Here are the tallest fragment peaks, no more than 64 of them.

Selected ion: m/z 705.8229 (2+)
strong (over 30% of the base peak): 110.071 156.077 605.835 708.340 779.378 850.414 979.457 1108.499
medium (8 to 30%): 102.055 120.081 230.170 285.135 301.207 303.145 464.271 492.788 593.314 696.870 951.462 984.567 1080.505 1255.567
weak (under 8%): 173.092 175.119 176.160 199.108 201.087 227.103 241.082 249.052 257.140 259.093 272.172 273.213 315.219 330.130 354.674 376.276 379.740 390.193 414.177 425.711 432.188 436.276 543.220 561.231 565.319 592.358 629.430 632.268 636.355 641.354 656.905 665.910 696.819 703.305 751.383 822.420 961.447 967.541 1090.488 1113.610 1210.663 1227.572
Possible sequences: {"(tmt)-AYEDAAEEFH": 0.99}
Modifications: a TMT 6/10/11-plex tag on the N-terminus
Theoretical neutral mass: 1409.6302 Da
Species: Mus musculus
Observed mass: 1409.631 Da
Specificity: one end was not made by the enzyme
Interpreted peaks: {"156.077": "y1", "1108.499": "b8", "979.457": "b7", "708.340": "b4", "850.414": "b6", "779.378": "b5", "110.071": "imm(H)", "303.145": "y2", "230.170": "cleaved tag", "120.081": "imm(F)", "1080.505": "a8", "1255.567": "b9", "593.314": "b3", "285.135": "y2-H2O", "301.207": "b1", "951.462": "a7", "464.271": "b2", "102.055": "imm(E)", "1227.572": "a9", "822.420": "a6", "414.177": "y3-H2O", "273.213": "a1", "432.188": "y3", "201.087": "AE internal", "259.093": "EE internal", "703.305": "y6", "696.819": "p-H2O++", "565.319": "a3", "751.383": "a5", "173.092": "AE-CO internal", "1090.488": "b8-H2O", "543.220": "y4-H2O", "241.082": "EE-H2O internal", "436.276": "a2", "632.268": "y5", "561.231": "y4", "961.447": "b7-H2O", "330.130": "AEE internal"}

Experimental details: The sample material stems from Mus musculus. Recorded for this sample: strain: C57BL/6J; material: quadriceps muscle; extract: TiO2 phosphopeptide enrichment (acetyl-lysine flow-through); sex: male; mixed groups: young, aged, aged + Corylin, pooled reference. The proteins were cleaved with trypsin. Spectrometer: Orbitrap Fusion Lumos.